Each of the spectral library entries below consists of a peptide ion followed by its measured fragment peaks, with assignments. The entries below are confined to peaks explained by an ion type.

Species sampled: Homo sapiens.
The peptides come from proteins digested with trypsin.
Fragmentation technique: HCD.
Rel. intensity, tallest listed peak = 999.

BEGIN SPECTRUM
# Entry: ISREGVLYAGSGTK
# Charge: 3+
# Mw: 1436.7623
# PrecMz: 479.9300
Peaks
mass=520.275, height=999 y_6
mass=136.076, height=924 Imm-Y
mass=683.338, height=798 y_7
mass=449.238, height=758 y_5
mass=129.103, height=332 y_1-H2O
mass=796.420, height=167 y_8
mass=392.217, height=143 y_4
mass=147.114, height=132 y_1
mass=248.162, height=112 y_2
mass=305.184, height=110 y_3
mass=431.228, height=110 y_5-H2O
mass=502.268, height=96 y_6-H2O
END SPECTRUM
Probability: 99%